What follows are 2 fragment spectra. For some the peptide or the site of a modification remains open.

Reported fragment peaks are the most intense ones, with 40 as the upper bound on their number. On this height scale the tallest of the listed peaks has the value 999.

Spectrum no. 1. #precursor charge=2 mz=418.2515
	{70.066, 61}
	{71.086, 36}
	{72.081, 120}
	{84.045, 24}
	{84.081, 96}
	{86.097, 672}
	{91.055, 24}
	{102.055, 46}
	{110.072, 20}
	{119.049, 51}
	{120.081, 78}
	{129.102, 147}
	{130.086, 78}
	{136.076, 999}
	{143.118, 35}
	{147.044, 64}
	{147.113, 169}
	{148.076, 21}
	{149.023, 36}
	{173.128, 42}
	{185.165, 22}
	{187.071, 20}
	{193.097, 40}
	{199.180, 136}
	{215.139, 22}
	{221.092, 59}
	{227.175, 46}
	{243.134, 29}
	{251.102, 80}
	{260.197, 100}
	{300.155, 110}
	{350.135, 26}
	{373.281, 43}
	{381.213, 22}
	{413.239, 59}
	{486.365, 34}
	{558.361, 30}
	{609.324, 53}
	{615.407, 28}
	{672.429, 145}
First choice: YGEILLK
Confidence: 0.50
Other candidates: YGEILIK [0.50]
Marked peaks (top candidate): [(84.045, "immonium E-H2O"), (84.081, "immonium K-NH3"), (86.097, "immonium L/I"), (102.055, "immonium E"), (129.102, "y1-H2O"), (130.086, "y1-NH3"), (136.076, "immonium Y"), (147.113, "y1"), (187.071, "internal GE"), (193.097, "a2"), (199.180, "internal IL-CO"), (215.139, "internal EI-CO"), (221.092, "b2"), (227.175, "internal IL"), (243.134, "internal EI"), (260.197, "y2"), (300.155, "internal GEI"), (350.135, "b3"), (373.281, "y3"), (413.239, "internal GEIL"), (486.365, "y4"), (615.407, "y5"), (672.429, "y6")]

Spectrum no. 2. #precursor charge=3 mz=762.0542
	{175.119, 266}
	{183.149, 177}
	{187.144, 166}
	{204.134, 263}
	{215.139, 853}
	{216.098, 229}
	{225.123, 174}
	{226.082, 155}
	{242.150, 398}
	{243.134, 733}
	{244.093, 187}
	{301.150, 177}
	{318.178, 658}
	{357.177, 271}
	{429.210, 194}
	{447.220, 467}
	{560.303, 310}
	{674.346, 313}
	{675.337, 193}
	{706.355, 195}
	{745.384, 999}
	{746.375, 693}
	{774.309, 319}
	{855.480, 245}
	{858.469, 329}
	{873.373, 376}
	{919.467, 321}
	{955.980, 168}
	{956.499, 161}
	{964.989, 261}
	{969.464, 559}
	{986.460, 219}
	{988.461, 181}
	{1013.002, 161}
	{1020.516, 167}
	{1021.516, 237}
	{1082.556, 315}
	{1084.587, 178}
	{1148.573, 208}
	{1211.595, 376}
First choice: LQN(deam)PTREELENTIANIENGK
Confidence: 0.50
Other candidates: LQ(deam)NPTREELENTIANIENGK [0.45]
Taxon: Acetivibrio thermocellus
Marked peaks (top candidate): [(187.144, "internal TI-CO"), (204.134, "y2"), (215.139, "internal TI"), (216.098, "internal NT"), (225.123, "b2-NH3"), (242.150, "b2"), (243.134, "internal EL"), (244.093, "internal QN(deam)"), (301.150, "y3-NH3"), (318.178, "y3"), (357.177, "b3"), (429.210, "y4-H2O"), (447.220, "y4"), (560.303, "y5"), (674.346, "y6"), (745.384, "y7"), (858.469, "y8"), (919.467, "b16^2"), (955.980, "y17-NH3^2"), (969.464, "b8"), (1013.002, "y18-H2O^2"), (1082.556, "b9"), (1211.595, "b10")]

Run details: Sample conditions: organism: SEM1b microbial consortium (Ruminiclostridium thermocellum, Coprothermobacter proteolyticus, Methanothermobacter thermautotrophicus and others); material: cells from culture; medium: spruce cellulose medium; time: 23 h. Protein digestion was performed with trypsin. Instrument: Q Exactive (fragmentation by HCD).